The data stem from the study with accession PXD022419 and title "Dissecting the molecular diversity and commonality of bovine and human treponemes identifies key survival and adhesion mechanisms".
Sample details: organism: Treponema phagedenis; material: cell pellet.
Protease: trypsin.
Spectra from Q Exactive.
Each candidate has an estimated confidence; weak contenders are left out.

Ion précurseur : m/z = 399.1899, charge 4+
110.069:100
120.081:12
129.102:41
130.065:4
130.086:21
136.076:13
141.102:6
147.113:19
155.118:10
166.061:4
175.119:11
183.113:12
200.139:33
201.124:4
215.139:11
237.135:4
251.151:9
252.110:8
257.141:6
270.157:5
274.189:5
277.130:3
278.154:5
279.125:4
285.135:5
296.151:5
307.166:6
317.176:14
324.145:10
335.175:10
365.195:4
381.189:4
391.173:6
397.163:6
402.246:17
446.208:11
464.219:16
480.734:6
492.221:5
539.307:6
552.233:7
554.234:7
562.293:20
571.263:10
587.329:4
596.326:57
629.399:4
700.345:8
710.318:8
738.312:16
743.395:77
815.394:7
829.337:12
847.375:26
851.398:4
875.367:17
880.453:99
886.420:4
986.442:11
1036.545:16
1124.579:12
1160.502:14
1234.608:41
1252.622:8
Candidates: no reliable match
Observed mass: 1592.730 Da